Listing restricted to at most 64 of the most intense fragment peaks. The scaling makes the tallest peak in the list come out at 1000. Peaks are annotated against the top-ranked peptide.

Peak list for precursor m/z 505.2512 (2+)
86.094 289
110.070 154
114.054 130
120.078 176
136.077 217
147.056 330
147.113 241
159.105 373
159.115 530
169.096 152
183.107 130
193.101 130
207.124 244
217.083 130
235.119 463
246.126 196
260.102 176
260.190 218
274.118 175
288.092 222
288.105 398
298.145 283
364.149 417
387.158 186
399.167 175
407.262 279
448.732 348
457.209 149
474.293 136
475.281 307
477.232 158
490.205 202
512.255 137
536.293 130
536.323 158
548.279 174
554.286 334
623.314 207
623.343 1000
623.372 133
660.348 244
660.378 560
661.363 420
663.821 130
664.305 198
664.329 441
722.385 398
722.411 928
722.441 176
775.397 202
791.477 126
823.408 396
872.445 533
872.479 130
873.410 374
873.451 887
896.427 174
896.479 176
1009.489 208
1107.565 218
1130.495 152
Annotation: y1 at 147.11; y7 at 775.40; y8 at 872.45; b2 at 235.12; a2 at 207.12; H immonium at 110.07
Sequence: HPNENTLGK
How sure: 90%
PTMs: none
Theoretical neutral mass: 1008.4989 Da
Error: -10.9 ppm
Intensity explained: 11%
Bond coverage: 3 of 8
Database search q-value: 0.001
Species: Homo sapiens
Residues whose order the peaks leave open: N3-G8

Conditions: Sample source (organism): Homo sapiens. Enzyme used for proteolysis: trypsin. These spectra were measured on TripleTOF 5600.